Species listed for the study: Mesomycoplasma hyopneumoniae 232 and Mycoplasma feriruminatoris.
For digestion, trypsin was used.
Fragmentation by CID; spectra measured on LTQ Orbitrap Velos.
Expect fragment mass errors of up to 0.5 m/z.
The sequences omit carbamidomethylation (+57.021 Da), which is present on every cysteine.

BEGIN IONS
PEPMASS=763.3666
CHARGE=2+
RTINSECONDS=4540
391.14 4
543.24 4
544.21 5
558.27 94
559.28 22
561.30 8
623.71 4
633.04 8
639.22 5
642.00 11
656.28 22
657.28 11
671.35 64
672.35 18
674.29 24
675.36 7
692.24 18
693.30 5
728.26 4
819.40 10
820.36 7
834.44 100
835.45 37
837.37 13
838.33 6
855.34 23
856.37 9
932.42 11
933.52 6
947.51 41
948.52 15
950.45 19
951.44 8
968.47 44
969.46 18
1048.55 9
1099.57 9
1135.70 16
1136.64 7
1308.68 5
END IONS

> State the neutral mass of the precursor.
By the relation M = (m/z − 1.00728) × 2, M is 1524.719 Da.

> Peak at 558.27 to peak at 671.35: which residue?
A difference of 113.08 is observed; it matches leucine or isoleucine (L/I), residue mass 113.08.

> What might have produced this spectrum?
1) GWM(ox)STLYLPNEAK 0.90

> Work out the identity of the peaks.
b3 391.14; y5 558.27; y5 isotope 559.28; b5-H2O 561.30; y11-H2O++ 633.04; y11++ 642.00; y6 671.35; y6 isotope 672.35; b6-H2O 674.29; b6-H2O isotope 675.36; b6 692.24; b6 isotope 693.30; y7 834.44; y7 isotope 835.45; b7-H2O 837.37; b7-H2O isotope 838.33; b7 855.34; b7 isotope 856.37; y8 947.51; y8 isotope 948.52; b8-H2O 950.45; b8 968.47; b8 isotope 969.46; y9 1048.55; y10 1135.70; y10 isotope 1136.64; b11 1308.68

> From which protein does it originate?
P146 adhesin like-protein, p97 paralog (p146, Q5ZZM3, Mesomycoplasma hyopneumoniae), residues 885 to 897.

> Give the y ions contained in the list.
y5, y6, y7, y8, y9, y10 and y11.

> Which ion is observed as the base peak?
The peak at m/z 834.44 comes from y7, that is, the last 7 residues (YLPNEAK), charge 1+.

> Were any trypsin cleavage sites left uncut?
None present.